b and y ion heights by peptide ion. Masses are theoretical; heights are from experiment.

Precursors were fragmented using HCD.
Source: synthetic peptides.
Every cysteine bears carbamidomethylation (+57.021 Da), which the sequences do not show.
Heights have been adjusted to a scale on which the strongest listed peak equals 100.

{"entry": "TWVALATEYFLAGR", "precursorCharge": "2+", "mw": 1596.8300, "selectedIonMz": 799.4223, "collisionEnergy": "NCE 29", "peak_list": [[175.119, 57, "y1"], [288.134, 100, "b2"], [303.178, 25, "y3"], [387.203, 36, "b3"], [726.393, 36, "y6"], [956.484, 62, "y8"], [1027.521, 73, "y9"], [1140.605, 46, "y10"], [1211.642, 89, "y11"], [1310.710, 28, "y12"]]}

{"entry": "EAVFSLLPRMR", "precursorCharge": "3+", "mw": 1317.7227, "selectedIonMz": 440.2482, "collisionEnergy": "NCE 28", "peak_list": [[175.119, 3, "y1"], [201.087, 9, "b2"], [280.160, 4, "y4(2+)"], [300.155, 1, "b3"], [336.702, 6, "y5(2+)"], [393.244, 11, "y6(2+)"], [436.760, 71, "y7(2+)"], [510.295, 100, "y8(2+)"], [559.313, 4, "y4"], [559.829, 26, "y9(2+)"], [595.347, 6, "y10(2+)"], [672.397, 1, "y5"], [872.513, 1, "y7"]]}

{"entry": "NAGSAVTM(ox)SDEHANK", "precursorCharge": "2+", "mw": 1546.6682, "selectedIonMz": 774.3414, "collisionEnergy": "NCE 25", "peak_list": [[147.113, 5, "y1"], [186.087, 28, "b2"], [243.109, 9, "b3"], [261.156, 17, "y2"], [330.141, 20, "b4"], [332.193, 17, "y3"], [401.178, 22, "b5"], [469.252, 14, "y4"], [500.246, 30, "b6"], [524.722, 4, "y9(2+)"], [574.256, 4, "y10(2+)"], [598.294, 14, "y5"], [601.294, 7, "b7"], [609.775, 10, "y11(2+)"], [644.267, 2, "b13(2+)"], [653.291, 17, "y12(2+)"], [681.801, 80, "y13(2+)"], [701.289, 6, "b14(2+)"], [713.321, 10, "y6"], [717.320, 29, "y14(2+)"], [748.329, 8, "b8"], [800.353, 22, "y7"], [947.389, 25, "y8"], [950.388, 7, "b10"], [1048.436, 100, "y9"], [1079.431, 5, "b11"], [1147.505, 43, "y10"], [1216.490, 11, "b12"], [1218.542, 24, "y11"], [1287.527, 12, "b13"], [1305.574, 12, "y12"], [1362.595, 18, "y13"], [1401.570, 5, "b14"]]}

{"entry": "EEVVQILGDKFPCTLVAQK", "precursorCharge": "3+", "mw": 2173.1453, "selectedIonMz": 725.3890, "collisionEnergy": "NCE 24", "peak_list": [[147.113, 3, "y1"], [259.092, 28, "b2"], [275.171, 3, "y2"], [346.208, 8, "y3"], [358.161, 26, "b3"], [445.277, 5, "y4"], [457.229, 10, "b4"], [458.750, 39, "y8(2+)"], [532.284, 5, "y9(2+)"], [558.361, 4, "y5"], [585.288, 7, "b5"], [596.331, 6, "y10(2+)"], [653.845, 6, "y11(2+)"], [659.409, 4, "y6"], [682.356, 79, "y12(2+)"], [698.372, 13, "b6"], [738.898, 100, "y13(2+)"], [795.440, 68, "y14(2+)"], [811.456, 6, "b7"], [819.439, 5, "y7"], [859.469, 68, "y15(2+)"], [909.003, 44, "y16(2+)"], [916.492, 44, "y8"], [958.537, 29, "y17(2+)"], [1063.560, 7, "y9"], [1258.668, 4, "b11"]]}

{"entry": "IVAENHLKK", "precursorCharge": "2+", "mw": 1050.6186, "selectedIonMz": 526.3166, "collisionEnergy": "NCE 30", "peak_list": [[147.113, 12, "y1"], [213.160, 42, "b2"], [420.240, 15, "y7(2+)"], [469.775, 44, "y8(2+)"], [768.436, 10, "y6"], [839.473, 100, "y7"], [938.542, 10, "y8"]]}

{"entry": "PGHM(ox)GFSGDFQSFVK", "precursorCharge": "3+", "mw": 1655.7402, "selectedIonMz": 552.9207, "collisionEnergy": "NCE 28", "peak_list": [[147.113, 79, "y1"], [155.081, 10, "b2"], [197.128, 11, "y3(2+)"], [246.181, 20, "y2"], [248.602, 6, "b5(2+)"], [292.140, 9, "b3"], [322.136, 36, "b6(2+)"], [365.652, 23, "b7(2+)"], [378.208, 32, "y6(2+)"], [393.250, 11, "y3"], [394.163, 15, "b8(2+)"], [439.176, 8, "b4"], [451.677, 100, "b9(2+)"], [464.232, 8, "y8(2+)"], [480.282, 57, "y4"], [496.197, 16, "b5"], [507.748, 9, "y9(2+)"], [525.211, 10, "b10(2+)"], [589.240, 10, "b11(2+)"], [608.340, 49, "y5"], [632.756, 9, "b12(2+)"], [643.266, 19, "b6"], [755.409, 45, "y6"], [870.436, 27, "y7"], [902.346, 20, "b9"], [927.457, 40, "y8"], [1014.489, 37, "y9"], [1049.415, 7, "b10"]]}

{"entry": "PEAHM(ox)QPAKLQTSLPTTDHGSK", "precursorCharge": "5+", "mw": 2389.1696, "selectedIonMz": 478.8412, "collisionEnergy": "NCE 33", "peak_list": [[147.113, 45, "y1"], [214.616, 13, "y4(2+)"], [227.103, 10, "b2"], [272.130, 6, "y5(2+)"], [291.166, 15, "y3"], [291.621, 7, "b5(2+)"], [322.654, 6, "y6(2+)"], [355.650, 12, "b6(2+)"], [373.177, 5, "y7(2+)"], [421.704, 26, "y8(2+)"], [428.225, 23, "y4"], [435.199, 11, "b4"], [450.227, 8, "b12(3+)"], [478.246, 100, "y9(2+)"], [543.252, 18, "y5"], [644.300, 23, "y6"], [718.354, 10, "b13(2+)"], [745.348, 23, "y7"], [823.422, 10, "b15(2+)"], [842.400, 20, "y8"], [878.383, 8, "b8"]]}

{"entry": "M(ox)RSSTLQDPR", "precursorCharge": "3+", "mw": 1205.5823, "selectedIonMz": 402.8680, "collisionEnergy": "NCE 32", "peak_list": [[136.589, 1, "y2(2+)"], [175.119, 10, "y1"], [194.103, 1, "y3(2+)"], [196.092, 1, "b3(2+)"], [239.608, 1, "b4(2+)"], [258.132, 1, "y4(2+)"], [272.172, 100, "y2"], [290.131, 1, "b5(2+)"], [304.144, 1, "b2"], [387.199, 2, "y3"], [391.176, 3, "b3"], [452.230, 1, "y8(2+)"], [478.208, 4, "b4"], [515.257, 16, "y4"], [530.281, 1, "y9(2+)"], [579.255, 25, "b5"], [628.341, 4, "y5"], [692.340, 4, "b6"], [729.389, 1, "y6"], [820.398, 1, "b7"]]}

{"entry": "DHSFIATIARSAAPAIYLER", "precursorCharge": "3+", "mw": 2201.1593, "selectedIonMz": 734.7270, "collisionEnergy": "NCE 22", "peak_list": [[175.119, 6, "y1"], [253.093, 100, "b2"], [340.125, 23, "b3"], [431.245, 15, "y7(2+)"], [466.764, 3, "y8(2+)"], [487.194, 13, "b4"], [556.796, 4, "b10(2+)"], [600.278, 15, "b5"], [623.849, 3, "y11(2+)"], [635.831, 11, "b12(2+)"], [659.367, 7, "y12(2+)"], [671.349, 37, "b13(2+)"], [693.393, 3, "y5"], [715.909, 4, "y13(2+)"], [719.875, 2, "b14(2+)"], [755.394, 2, "b15(2+)"], [764.430, 2, "y6"], [766.433, 12, "y14(2+)"], [772.362, 2, "b7"], [801.952, 35, "y15(2+)"], [811.936, 2, "b16(2+)"], [858.494, 24, "y16(2+)"], [861.483, 15, "y7"], [932.028, 25, "y17(2+)"], [932.520, 34, "y8"], [975.544, 81, "y18(2+)"], [1341.691, 3, "b13"]]}

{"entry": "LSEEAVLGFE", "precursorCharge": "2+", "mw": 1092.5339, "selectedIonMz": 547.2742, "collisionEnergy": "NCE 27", "peak_list": [[148.060, 100, "y1"], [295.129, 41, "y2"], [352.150, 13, "y3"], [465.234, 28, "y4"], [530.246, 17, "b5"], [629.314, 23, "b6"], [799.420, 17, "b8"]]}

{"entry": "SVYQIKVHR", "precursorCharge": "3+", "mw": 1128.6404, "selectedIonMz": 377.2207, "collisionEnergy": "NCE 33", "peak_list": [[156.593, 1, "y2(2+)"], [175.119, 67, "y1"], [187.108, 15, "b2"], [270.174, 7, "y4(2+)"], [312.178, 35, "y2"], [326.716, 7, "y5(2+)"], [390.746, 6, "y6(2+)"], [411.246, 54, "y3"], [472.277, 32, "y7(2+)"], [521.811, 2, "y8(2+)"], [539.341, 88, "y4"], [652.425, 100, "y5"], [780.484, 17, "y6"], [943.547, 1, "y7"]]}

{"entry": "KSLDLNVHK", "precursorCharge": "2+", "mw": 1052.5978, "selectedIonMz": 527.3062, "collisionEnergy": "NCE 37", "peak_list": [[147.113, 84, "y1"], [216.134, 71, "b2"], [284.172, 100, "y2"], [383.240, 19, "y3"], [444.245, 14, "b4"], [463.259, 12, "y8(2+)"], [497.283, 17, "y4"], [557.329, 5, "b5"], [610.367, 35, "y5"], [671.372, 11, "b6"], [725.394, 34, "y6"], [770.441, 28, "b7"], [838.478, 29, "y7"], [907.500, 26, "b8"], [925.510, 79, "y8"]]}

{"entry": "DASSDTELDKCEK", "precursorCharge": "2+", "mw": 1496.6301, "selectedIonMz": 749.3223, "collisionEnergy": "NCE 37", "peak_list": [[147.113, 17, "y1"], [187.071, 100, "b2"], [274.103, 26, "b3"], [276.155, 9, "y2"], [361.135, 4, "b4"], [396.700, 2, "y6(2+)"], [436.186, 63, "y3"], [461.221, 3, "y7(2+)"], [476.162, 5, "b5"], [511.745, 16, "y8(2+)"], [564.281, 65, "y4"], [569.258, 10, "y9(2+)"], [577.210, 5, "b6"], [612.774, 13, "y10(2+)"], [656.290, 18, "y11(2+)"], [679.308, 48, "y5"], [691.809, 3, "y12(2+)"], [706.253, 2, "b7"], [792.392, 48, "y6"], [819.337, 1, "b8"], [921.435, 27, "y7"], [934.364, 1, "b9"], [1022.482, 34, "y8"], [1137.509, 20, "y9"], [1222.489, 1, "b11"], [1224.541, 18, "y10"], [1311.573, 11, "y11"], [1351.532, 1, "b12"]]}

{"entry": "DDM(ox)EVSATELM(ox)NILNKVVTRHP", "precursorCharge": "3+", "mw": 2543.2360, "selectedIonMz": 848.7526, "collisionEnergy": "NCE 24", "peak_list": [[116.071, 2, "y1"], [378.097, 11, "b3"], [507.139, 27, "b4"], [532.322, 4, "y9(2+)"], [606.208, 19, "b5"], [693.240, 3, "b6"], [719.403, 3, "y12(2+)"], [775.945, 8, "y13(2+)"], [840.467, 9, "y14(2+)"], [890.991, 15, "y15(2+)"], [926.509, 22, "y16(2+)"], [970.025, 100, "y17(2+)"], [1019.559, 27, "y18(2+)"], [1084.081, 18, "y19(2+)"]]}